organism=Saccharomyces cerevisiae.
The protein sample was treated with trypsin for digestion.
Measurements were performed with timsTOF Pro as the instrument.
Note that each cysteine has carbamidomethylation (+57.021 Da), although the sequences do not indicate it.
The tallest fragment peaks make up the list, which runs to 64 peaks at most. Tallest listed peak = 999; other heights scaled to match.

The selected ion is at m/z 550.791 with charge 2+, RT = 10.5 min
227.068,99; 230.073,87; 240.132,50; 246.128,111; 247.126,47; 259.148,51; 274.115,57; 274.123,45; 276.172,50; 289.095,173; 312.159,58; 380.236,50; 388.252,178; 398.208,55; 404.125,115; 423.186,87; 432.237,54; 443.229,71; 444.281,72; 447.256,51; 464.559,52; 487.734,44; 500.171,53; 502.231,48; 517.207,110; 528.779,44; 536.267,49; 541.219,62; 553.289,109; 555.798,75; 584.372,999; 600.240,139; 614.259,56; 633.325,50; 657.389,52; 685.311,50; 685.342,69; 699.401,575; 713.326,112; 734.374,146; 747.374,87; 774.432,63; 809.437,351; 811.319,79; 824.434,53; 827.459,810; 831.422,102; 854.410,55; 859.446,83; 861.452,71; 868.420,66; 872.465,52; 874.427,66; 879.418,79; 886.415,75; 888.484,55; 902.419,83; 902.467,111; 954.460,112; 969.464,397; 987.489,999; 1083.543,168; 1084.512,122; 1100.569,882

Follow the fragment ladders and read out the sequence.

The precursor appears at m/z 550.791 with charge 2+; its neutral mass is 1099.567 Da.

The y series goes from the C-terminus, and its starting value is water plus a proton (19.018):
y ion 388.252: +369.234 = a gap, left open
y ion 584.372: +196.120 = a mass that would fit P + V
y ion 699.401: +115.029 = D
y ion 827.459: +128.058 = Q
y ion 987.489: +160.030 = C(+57.02)
Whole peptide (MH+) minus the last y ion: 113.09 = L/I

The b ladder begins at 1.007 (a proton) and is read from the N-terminus:
b2 274.123: +273.116 = a mass that would fit C(+57.02) + L/I, or S + W
b4 517.207: +243.084 = a mass that would fit D + Q, or E + N, or G + W
b5 614.259: +97.052 = P
b6 713.326: +99.067 = V
b8 954.460: +241.134 = a mass that would fit L/I + Q
Final b -> MH+ less water: 128.10 = K

These steps get as far as LCQDPV[241.134]K, leaving the gaps open. Leu and Ile weigh the same, so both are written L.

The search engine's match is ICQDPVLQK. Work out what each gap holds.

241.134 Da is LQ, whose residues add up to 241.143.
The peptide's calculated mass is 1099.570 Da.

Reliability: 0.99
Fragment ions: a2 = 246.13; b2 = 274.12; int CQ = 289.10; y3 = 388.25; int CQD = 404.13; b4 = 517.21; y5 = 584.37; b5 = 614.26; y6 = 699.40; b6 = 713.33; y7 = 827.46; b8 = 954.46; y8 = 987.49; precursor = 1100.57